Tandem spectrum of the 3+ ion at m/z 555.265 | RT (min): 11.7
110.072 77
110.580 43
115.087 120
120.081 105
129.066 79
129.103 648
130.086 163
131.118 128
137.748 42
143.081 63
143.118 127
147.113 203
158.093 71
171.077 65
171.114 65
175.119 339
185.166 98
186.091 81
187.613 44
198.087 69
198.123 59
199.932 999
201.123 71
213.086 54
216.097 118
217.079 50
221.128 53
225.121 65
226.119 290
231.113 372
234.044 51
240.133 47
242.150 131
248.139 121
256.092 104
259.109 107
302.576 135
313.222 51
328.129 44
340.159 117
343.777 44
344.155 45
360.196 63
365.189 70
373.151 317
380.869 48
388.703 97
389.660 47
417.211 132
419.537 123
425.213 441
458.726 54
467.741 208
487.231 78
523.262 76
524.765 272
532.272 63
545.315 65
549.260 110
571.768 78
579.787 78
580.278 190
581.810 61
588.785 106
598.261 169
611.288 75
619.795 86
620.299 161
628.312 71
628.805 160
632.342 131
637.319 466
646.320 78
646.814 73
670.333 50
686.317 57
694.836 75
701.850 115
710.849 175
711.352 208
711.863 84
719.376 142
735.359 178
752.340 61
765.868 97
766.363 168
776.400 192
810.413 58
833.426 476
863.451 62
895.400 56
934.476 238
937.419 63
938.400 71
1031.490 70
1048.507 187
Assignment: QFDPQNTGGSSQNKR
Probability correct: 99%
Also possible: -
Formula: C67H106N24O26
Intensity explained: 44%
Cleavages seen: 11 of 14
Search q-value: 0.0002
From protein: Protein-tyrosine-phosphatase (GEV33_009699, A0A8J6LBD8)
Position in protein: 1456-1470
Organism: Tenebrio molitor
Observed mass: 1662.773 Da
Order not shown by the fragments: Q1-F2, Q12-K14
Labelled peaks: 175.119 [y1], 545.315 [y4], 632.342 [y5], 719.376 [y6], 360.196 [y6 2+], 776.400 [y7], 388.703 [y7 2+], 833.426 [y8], 417.211 [y8 2+], 934.476 [y9], 467.741 [y9 2+], 1048.507 [y10], 524.765 [y10 2+], 588.785 [y11 2+], 637.319 [y12 2+], 425.213 [y12 3+], 694.836 [y13 2+], 158.093 [y1-NH3], 458.726 [y9-H2O 2+], 1031.490 [y10-NH3], 579.787 [y11-H2O 2+], 580.278 [y11-NH3 2+], 628.312 [y12-H2O 2+], 628.805 [y12-NH3 2+], 686.317 [y13-NH3 2+], 259.109 [b2-NH3], 373.151 [b3-H2O], 598.261 [b5-H2O], 248.139 [a2], 549.260 [p-H2O 3+], 198.087 [int TGG-H2O], 216.097 [int TGG], 340.159 [int PQN], 344.155 [int QNT], 120.081 [imm. F]

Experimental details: The material is from Tenebrio molitor. Conditions of this sample: material: ovary; time: 1 days post-eclosion. The protease here was trypsin. For these measurements the instrument was Q Exactive HF and fragmentation was done by HCD.